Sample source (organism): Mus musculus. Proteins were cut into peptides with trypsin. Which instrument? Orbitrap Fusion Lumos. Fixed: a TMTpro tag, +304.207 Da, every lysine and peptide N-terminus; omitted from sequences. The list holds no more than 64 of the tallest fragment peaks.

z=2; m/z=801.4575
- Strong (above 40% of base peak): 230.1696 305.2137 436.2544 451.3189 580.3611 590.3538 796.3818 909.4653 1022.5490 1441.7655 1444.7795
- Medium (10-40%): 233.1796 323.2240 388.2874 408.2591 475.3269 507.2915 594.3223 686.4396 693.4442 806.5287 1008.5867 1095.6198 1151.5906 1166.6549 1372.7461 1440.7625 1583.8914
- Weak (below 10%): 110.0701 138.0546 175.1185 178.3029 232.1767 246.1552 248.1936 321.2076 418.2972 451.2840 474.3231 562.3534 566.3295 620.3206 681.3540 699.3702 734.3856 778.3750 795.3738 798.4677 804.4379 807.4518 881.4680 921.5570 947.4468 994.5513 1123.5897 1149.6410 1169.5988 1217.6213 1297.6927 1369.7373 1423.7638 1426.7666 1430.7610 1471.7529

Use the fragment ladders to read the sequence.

Charge 2+ and m/z 801.4575 put the neutral mass of the precursor at 1600.900 Da.

We read the y series from the C-terminus, starting from water plus a proton (19.018):
y1 451.3189: +432.3011 = K(+304.21)
y2 580.3611: +129.0422 = E
y3 693.4442: +113.0831 = L/I
y4 806.5287: +113.0845 = L/I
y5 921.5570: +115.0283 = D
y6 1008.5867: +87.0297 = S
y7 1095.6198: +87.0331 = S
y8 1166.6549: +71.0351 = A
From the last y ion up to MH+: 435.25 = M with the terminal +304.21

b series (read from the N-terminus; start 1.007, a proton):
b1 436.2544: +435.2471 = M with the terminal +304.21
b2 507.2915: +71.0371 = A
b3 594.3223: +87.0308 = S
b4 681.3540: +87.0317 = S
b5 796.3818: +115.0278 = D
b6 909.4653: +113.0835 = L/I
b7 1022.5490: +113.0837 = L/I
b8 1151.5906: +129.0416 = E
From the last b ion to the whole peptide (MH+, less water): 432.31 = K(+304.21)

It matches MASSDLLEK, which is 1600.899 Da by calculation. Telling L from I takes more than these masses.

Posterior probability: 0.99
What each peak is:
451.32,y1
580.36,y2
693.44,y3
806.53,y4
921.56,y5
1008.59,y6
1095.62,y7
1166.65,y8
436.25,b1
507.29,b2
594.32,b3
681.35,b4
796.38,b5
909.47,b6
1022.55,b7
1151.59,b8
562.35,y2-H2O
778.38,b5-H2O
408.26,a1
566.33,a3
881.47,a6
994.55,a7
1123.59,a8
305.21,intact tag